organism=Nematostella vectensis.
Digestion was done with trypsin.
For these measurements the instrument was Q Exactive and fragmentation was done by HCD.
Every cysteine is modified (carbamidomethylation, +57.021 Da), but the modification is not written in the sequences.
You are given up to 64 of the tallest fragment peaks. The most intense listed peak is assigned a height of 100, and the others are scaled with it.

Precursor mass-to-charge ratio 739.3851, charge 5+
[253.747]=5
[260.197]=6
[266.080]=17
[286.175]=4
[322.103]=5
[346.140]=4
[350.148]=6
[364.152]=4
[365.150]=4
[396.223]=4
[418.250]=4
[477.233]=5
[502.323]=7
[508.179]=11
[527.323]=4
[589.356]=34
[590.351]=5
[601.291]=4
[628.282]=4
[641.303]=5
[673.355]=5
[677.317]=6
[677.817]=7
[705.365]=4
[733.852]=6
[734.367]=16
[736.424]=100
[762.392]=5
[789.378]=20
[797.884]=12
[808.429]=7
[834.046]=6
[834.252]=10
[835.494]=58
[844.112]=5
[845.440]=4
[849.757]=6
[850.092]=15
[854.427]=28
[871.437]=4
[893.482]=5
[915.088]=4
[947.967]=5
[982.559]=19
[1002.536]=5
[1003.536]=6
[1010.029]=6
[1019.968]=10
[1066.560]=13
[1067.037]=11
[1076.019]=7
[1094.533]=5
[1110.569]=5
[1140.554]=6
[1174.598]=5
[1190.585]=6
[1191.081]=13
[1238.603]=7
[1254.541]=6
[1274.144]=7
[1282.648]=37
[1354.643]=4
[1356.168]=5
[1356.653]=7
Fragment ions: 260.20 = y_2 +LK; 502.32 = y_4 +EL; 589.36 = y_5 +S; 736.42 = y_6 +F; 835.49 = y_7 +V; 418.25 = y_7 2+; 982.56 = y_8 +F; 673.36 = y_11 2+ +TDF; 286.18 = b_3 +ALT; 527.32 = b_5 +QL; 1002.54 = b_18 2+; 1066.56 = b_19 2+ +Q; 1174.60 = b_21 2+ +SE; 1282.65 = b_23 2+ +TD; 1356.17 = b_24 2+ +F; 396.22 = b_4-H2O; 346.14 = int(TDF-H2O); 364.15 = int(TDF); 477.23 = int(FSEL)
Interpretation: ALTQLAEVEEKIEALHVEQSETDFFVFSELLK (strong, 90%)
Mods: none
Elemental formula: C168H262N38O55
Monoisotopic mass: 3691.8873 Da
Share of listed intensity explained: 48%
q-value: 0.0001
From protein: Sorting nexin-2 (NEMVEDRAFT_v1g134716, A7SW17)
Position in protein: 235-266
Species: Nematostella vectensis
Measured neutral mass: 3691.889 Da
Order not fixed by the main ion series: A1-T3, Q4-L5, A6-E18, S20-E21, T22-D23, E29-L30, L31-K32